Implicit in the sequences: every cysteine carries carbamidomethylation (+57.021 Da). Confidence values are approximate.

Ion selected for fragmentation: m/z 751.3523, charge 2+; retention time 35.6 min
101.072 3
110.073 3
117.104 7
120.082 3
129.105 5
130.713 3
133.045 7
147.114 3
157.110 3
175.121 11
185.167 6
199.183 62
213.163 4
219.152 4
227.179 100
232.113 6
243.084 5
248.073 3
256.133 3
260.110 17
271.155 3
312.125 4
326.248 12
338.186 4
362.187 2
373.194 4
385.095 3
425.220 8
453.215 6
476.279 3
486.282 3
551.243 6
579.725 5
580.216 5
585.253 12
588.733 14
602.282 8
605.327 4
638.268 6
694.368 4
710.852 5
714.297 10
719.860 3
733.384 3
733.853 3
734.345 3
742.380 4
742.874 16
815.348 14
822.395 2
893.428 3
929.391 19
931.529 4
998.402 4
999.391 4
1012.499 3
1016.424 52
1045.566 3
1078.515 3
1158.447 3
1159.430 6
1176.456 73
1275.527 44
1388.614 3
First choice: ILVCSNTECSYR - 99%
Modified residues: only the fixed ones; Calculated monoisotopic mass: 1500.6701 Da; Intensity explained: 79%; Precursor neutral mass: 1500.690 Da; Residues the ladder does not order: none
Matched peaks:
ion	m/z
b2	227.179
y9	1176.456
a2	199.183
y8	1016.424
y10	1275.527
y7	929.391
int(VC)	260.110
y6	815.348
y9++	588.733
b3	326.248
y4	585.253
y1	175.121
y5	714.297
y3	425.220
imm(C(cam))	133.045
int(LV-CO)	185.167
y9-NH3	1159.430
y10++	638.268
int(VC-CO)	232.113
y9-H2O++	579.725
y9-NH3++	580.216
y8-NH3	999.391
int(LV)	213.163
y2	338.186
int(LVC)	373.194
y11	1388.614
int(CS)	248.073
b4	486.282
y9-H2O	1158.447
y1-H2O	157.110

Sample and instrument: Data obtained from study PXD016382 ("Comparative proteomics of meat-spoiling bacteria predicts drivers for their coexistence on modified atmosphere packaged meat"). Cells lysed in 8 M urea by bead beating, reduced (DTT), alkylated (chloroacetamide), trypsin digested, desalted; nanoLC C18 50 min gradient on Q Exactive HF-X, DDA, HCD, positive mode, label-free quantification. Sample conditions: material: bacterial cells; medium: meat simulation medium; time: exponential growth phase. Proteins were subjected to digestion with trypsin. Instrument and fragmentation method: Q Exactive HF-X, HCD.